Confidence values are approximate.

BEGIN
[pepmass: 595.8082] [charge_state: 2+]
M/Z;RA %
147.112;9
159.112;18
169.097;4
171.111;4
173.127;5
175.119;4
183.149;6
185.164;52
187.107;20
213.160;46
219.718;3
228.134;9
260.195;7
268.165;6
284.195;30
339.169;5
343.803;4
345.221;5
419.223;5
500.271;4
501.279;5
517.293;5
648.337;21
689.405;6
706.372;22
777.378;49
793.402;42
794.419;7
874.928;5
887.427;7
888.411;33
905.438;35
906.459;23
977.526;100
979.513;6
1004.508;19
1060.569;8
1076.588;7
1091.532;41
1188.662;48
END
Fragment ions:
147.112,y1 +K
260.195,y2 +L
517.293,y4 +QE
648.337,y5 +M
777.378,y6 +E
905.438,y7 +Q
1004.508,y8 +V
1091.532,y9 +S
187.107,b2 +VS
500.271,y4-NH3
887.427,y7-H2O
888.411,y7-NH3
169.097,b2-H2O
268.165,b3-H2O
159.112,a2
Possible sequences: {"VSVQEMQELK": 0.99}
Mods: none
Error: +0.5 ppm
Matched intensity: 38%
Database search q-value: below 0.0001
Protein's organism: Homo sapiens
Observed mass: 1189.602 Da
Cleavage: one end was not made by the enzyme

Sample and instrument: The origin of the sample is Homo sapiens. Experimental condition: strain: HCT116; material: cells; treatment: doxorubicin and biotin; dose: doxorubicin 1 µM; biotin 50 µM; time: 24 h; medium: McCoy's 5A with dialyzed FBS; extract: streptavidin enrichment of biotinylated proteins. For digestion, trypsin was used. MS/MS acquired on Q Exactive. Multiply charged fragments may be listed at their singly charged m/z, since the data were charge-deconvoluted.